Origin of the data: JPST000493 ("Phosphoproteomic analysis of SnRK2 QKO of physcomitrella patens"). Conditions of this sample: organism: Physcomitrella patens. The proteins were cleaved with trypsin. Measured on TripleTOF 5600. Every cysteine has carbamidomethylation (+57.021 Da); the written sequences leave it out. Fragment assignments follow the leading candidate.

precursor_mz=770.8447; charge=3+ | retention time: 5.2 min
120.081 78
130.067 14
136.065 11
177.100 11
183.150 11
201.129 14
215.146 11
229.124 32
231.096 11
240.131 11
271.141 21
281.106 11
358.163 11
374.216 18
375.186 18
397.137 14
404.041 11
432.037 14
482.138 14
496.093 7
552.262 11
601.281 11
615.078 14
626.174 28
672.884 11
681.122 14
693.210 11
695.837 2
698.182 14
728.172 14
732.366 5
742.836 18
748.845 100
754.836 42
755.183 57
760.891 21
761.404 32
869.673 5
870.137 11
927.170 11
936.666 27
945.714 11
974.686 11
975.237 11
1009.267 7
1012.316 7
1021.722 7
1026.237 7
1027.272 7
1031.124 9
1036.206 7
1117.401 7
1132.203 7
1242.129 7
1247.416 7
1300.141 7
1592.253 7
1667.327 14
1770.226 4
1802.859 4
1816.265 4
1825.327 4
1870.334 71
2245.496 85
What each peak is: none made
Peptide: unknown
Precursor neutral mass: 2309.512 Da